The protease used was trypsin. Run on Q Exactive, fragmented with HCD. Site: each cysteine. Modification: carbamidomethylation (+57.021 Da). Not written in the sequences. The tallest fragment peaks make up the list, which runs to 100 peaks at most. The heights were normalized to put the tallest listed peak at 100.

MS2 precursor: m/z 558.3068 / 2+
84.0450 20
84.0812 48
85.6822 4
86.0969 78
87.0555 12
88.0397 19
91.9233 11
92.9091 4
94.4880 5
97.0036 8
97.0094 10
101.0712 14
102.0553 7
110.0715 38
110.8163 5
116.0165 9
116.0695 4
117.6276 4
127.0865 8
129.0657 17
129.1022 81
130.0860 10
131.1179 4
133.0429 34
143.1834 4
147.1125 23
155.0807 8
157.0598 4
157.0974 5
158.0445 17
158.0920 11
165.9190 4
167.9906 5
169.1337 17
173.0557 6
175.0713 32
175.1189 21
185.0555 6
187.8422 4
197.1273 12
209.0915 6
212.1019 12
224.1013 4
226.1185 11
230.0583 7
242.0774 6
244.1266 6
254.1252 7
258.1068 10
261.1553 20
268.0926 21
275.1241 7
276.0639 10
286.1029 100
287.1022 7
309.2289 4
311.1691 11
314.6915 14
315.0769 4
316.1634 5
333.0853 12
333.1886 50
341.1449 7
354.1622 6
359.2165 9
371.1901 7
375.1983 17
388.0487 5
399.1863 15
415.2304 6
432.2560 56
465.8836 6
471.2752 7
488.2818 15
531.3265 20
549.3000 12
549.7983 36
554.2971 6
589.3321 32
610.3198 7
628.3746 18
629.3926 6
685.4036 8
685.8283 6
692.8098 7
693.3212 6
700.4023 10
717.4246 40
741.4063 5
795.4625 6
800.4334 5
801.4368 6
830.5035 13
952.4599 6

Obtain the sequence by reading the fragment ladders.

In neutral form, the 2+ precursor at m/z 558.3068 has a mass of 1114.599 Da.

The y series goes from the C-terminus, and its starting value is water plus a proton (19.018):
y1 147.1125: +128.0947 = K
y2 261.1553: +114.0428 = N
y3 375.1983: +114.0430 = N
y4 488.2818: +113.0835 = L/I
y5 589.3321: +101.0503 = T
y6 717.4246: +128.0925 = K
y7 830.5035: +113.0789 = L/I
From the last y ion to the whole peptide (MH+): 285.10 = an open gap

b ladder, starting at 1.007 for a proton, read from the N-terminus:
b1 158.0445: +157.0372 = E with the terminal +27.99
b2 286.1029: +128.0584 = Q
b3 399.1863: +113.0834 = L/I
b? 741.4063: +342.2200 = an open gap
Remaining mass between the last b ion and MH+ - H2O: 356.19 = an open gap

Matched peptide: [+27.9949]-EQIKTLNNK. Calculated mass: 1114.598 Da. Note that the steps do not separate L from I.

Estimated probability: 0.85
Fragment ions: E-H2O immonium = 84.0450 | K-NH3 immonium = 84.0812 | L/I immonium = 86.0969 | N immonium = 87.0555 | Q immonium = 101.0712 | E immonium = 102.0553 | y1-H2O = 129.1022 | y1-NH3 = 130.0860 | y1 = 147.1125 | b1 = 158.0445 | y2-NH3 = 244.1266 | a2 = 258.1068 | y2 = 261.1553 | b2-H2O = 268.0926 | b2 = 286.1029 | y6 2+ = 359.2165 | a3 = 371.1901 | y3 = 375.1983 | b3 = 399.1863 | y8-NH3 2+ = 471.2752 | y4 = 488.2818 | p-H2O 2+ = 549.3000 | y5 = 589.3321 | b5-H2O = 610.3198 | y6-NH3 = 700.4023 | y6 = 717.4246 | b6 = 741.4063 | y7 = 830.5035